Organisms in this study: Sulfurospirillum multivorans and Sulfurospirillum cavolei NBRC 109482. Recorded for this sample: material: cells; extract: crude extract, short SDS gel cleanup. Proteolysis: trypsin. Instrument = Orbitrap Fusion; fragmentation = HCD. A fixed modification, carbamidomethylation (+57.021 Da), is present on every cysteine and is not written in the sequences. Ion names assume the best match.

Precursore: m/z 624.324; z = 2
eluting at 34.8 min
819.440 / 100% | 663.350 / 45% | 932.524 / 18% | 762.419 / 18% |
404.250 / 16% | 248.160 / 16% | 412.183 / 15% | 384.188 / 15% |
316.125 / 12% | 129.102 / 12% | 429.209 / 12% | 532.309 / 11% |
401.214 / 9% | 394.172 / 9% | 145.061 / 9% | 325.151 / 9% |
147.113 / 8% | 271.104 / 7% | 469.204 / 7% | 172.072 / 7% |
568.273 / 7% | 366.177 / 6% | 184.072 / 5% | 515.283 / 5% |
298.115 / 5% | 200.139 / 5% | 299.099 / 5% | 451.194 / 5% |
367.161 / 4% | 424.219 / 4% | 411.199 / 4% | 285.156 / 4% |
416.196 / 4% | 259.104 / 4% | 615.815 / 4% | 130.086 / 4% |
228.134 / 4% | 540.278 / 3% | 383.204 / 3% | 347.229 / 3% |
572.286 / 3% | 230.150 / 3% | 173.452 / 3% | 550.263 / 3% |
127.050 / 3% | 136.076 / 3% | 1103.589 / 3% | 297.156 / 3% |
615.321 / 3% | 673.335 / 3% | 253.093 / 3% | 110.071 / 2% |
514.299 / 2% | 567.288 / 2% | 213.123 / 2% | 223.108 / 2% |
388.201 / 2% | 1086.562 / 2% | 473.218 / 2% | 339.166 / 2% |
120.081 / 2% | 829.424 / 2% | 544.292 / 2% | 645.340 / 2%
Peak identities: {"y1 +K": 147.11, "y2 +T": 248.16, "y3 +V": 347.23, "y4 +G": 404.25, "y5 +Q": 532.31, "y6 +M": 663.35, "y7 +V": 762.42, "y8 +G": 819.44, "y9 +L": 932.52, "y11 +GN": 1103.59, "b2 +GS": 145.06, "b4 +GN": 316.13, "b5 +L": 429.21, "y1-18": 129.10, "y1-17": 130.09, "y2-18": 230.15, "y5-18": 514.30, "y5-17": 515.28, "y6-18": 645.34, "y8-18^2+": 401.21, "y11-17": 1086.56, "b2-18": 127.05, "b3-18": 184.07, "b4-18": 298.12, "b4-17": 299.10, "b5-18": 411.20, "b5-17": 412.18, "b6-17": 469.20, "b7-18": 567.29, "b7-17": 568.27, "precursor-18^2+": 615.32, "precursor-17^2+": 615.82, "GN internal": 172.07, "NL-28 internal": 200.14, "NL internal": 228.13, "SGN internal": 259.10, "GNL internal": 285.16, "GVMQ internal": 416.20}
Possible peptides:
* GSGNLGVMQGVTK - 99%
Modified residues: none
Chemical formula: C51H90N16O18S
Calculated monoisotopic mass: 1246.6340 Da
Intensity explained: 79%
Observed mass: 1246.633 Da
Order not fixed by the main ion series: G1-S2, G3-N4